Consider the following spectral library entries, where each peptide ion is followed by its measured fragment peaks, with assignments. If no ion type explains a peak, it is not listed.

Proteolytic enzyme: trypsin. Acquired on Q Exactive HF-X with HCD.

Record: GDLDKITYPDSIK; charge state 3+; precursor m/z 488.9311
129.104	509	y1-H2O
130.088	123	y1-NH3
136.078	999	imm(Y)
145.063	68	a2
147.115	363	y1
173.058	79	b2
242.189	64	y2-H2O
256.134	54	b5-H2O++
260.201	744	y2
280.162	235	y5++
282.112	36	int PDS-H2O
286.145	30	b3
300.123	125	int PDS
343.240	60	int KIT
347.234	120	y3
357.216	63	int LDK
401.176	27	b4
413.207	45	int PDSI
462.263	71	y4
532.810	34	y9++
559.317	529	y5
590.330	26	y10++
624.342	32	b6-H2O
722.384	80	y6
725.392	74	b7-H2O
743.404	136	b7
823.431	118	y7
936.514	64	y8
Probability correct: 99%

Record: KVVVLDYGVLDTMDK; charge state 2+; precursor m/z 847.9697
129.104	999	y1-H2O
130.088	87	y1-NH3
147.115	361	y1
228.174	144	b2
262.145	138	y2
299.250	83	a3
309.233	86	b3-H2O
327.243	204	b3
398.318	106	a4
426.314	183	b4
494.236	187	y4
511.406	89	a5
539.399	157	b5
609.260	94	y5
654.427	103	b6
722.350	128	y6
821.419	76	y7
878.440	199	y8
1041.505	243	y9
1156.535	318	y10
1269.618	290	y11
1368.693	218	y12
1467.758	346	y13
Probability correct: 99%

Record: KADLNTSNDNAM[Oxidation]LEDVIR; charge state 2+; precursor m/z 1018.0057
175.122	147	y1
200.142	27	b2
228.138	10	int LN
288.207	43	y2
297.160	34	b3-H2O
298.145	13	b3-NH3
315.171	107	b3
387.277	132	y3
400.262	31	a4
410.248	15	b4-H2O
428.256	65	b4
502.305	97	y4
525.274	65	b5-NH3
542.297	36	b5
615.359	13	a6
625.342	19	b6-H2O
626.326	32	b6-NH3
631.347	58	y5
643.345	45	b6
730.386	28	b7
744.438	51	y6
844.429	20	b8
891.469	27	y7
898.508	19	y8-CH4SO
953.965	10	y17++
959.456	112	b9
962.508	37	y8
986.007	999	precursor-CH4SO++
1009.000	168	precursor-H2O++
1009.496	267	precursor-NH3++
1012.551	43	y9-CH4SO
1059.537	11	y9-NH3
1073.509	19	b10
1076.555	92	y9
1127.577	24	y10-CH4SO
1144.531	21	b11
1191.585	35	y10
1241.623	21	y11-CH4SO
1305.634	41	y11
1328.655	39	y12-CH4SO
1392.661	72	y12
1429.721	36	y13-CH4SO
1493.713	52	y13
1533.707	18	b14
1607.757	46	y14
1648.745	27	b15
1656.841	18	y15-CH4SO
1720.836	31	y15
1860.895	11	b17
Probability correct: 99%

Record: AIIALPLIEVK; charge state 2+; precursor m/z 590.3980
102.057	21	imm(E)
129.104	69	y1-H2O
130.088	39	y1-NH3
147.116	94	y1
157.136	986	a2
183.152	89	int LP-CO
185.131	982	b2
199.183	292	int II-CO
201.126	49	int EV-CO
211.147	138	int LP
215.142	27	int IE-CO
227.179	196	int II
229.122	40	int EV
243.138	36	int IE
246.185	70	y2
282.186	22	int ALP
298.217	520	b3
324.233	98	int LPL
341.259	86	a4
349.730	64	y6++
357.218	48	y3-H2O
369.255	458	b4
375.228	112	y3
406.274	64	y7++
437.319	46	int LPLI
453.278	217	int PLIE
454.346	38	a5
482.341	22	b5
488.316	103	y4
552.348	130	int PLIEV
601.399	26	y5
698.455	999	y6
811.541	290	y7
882.578	468	y8
995.666	360	y9
Probability correct: 99%